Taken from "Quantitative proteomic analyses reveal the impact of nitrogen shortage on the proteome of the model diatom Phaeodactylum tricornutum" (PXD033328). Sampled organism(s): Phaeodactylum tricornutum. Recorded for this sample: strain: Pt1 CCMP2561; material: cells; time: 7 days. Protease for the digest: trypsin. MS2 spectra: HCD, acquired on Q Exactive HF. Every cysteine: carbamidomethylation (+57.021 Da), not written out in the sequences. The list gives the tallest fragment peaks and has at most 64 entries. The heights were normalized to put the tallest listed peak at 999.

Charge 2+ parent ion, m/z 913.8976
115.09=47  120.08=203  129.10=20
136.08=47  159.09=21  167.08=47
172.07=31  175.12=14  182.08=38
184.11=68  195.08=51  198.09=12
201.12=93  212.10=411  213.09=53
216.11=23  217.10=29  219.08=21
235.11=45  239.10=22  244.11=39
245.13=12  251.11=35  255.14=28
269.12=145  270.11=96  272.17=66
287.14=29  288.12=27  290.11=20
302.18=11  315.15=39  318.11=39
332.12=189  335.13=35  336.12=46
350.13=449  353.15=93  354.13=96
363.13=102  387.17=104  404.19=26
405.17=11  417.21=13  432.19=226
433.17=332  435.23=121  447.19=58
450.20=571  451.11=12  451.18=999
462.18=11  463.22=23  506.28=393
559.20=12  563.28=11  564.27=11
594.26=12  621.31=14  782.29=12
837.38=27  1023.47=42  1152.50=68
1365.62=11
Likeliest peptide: GWAM[Oxidation]NVEWTDDPHPR - fairly high, 90%
Mods: oxidation on M4 | Chemical formula: C80H111N23O25S | Theoretical neutral mass: 1825.7842 Da | Mass error: -2.0 ppm | Intensity explained: 13% | Bond coverage: 10 of 14 | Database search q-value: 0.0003 | Precursor neutral mass: 1825.781 Da
Annotated peaks: Imm-W at 159.09, y1 at 175.12, a2 at 216.11, b2 at 244.11, y2-NH3 at 255.14, y2 at 272.17, b3 at 315.15, b4 at 462.18, y4 at 506.28, b5-NH3 at 559.20, y5 at 621.31, y7 at 837.38, y8 at 1023.47, y9 at 1152.50, y11 at 1365.62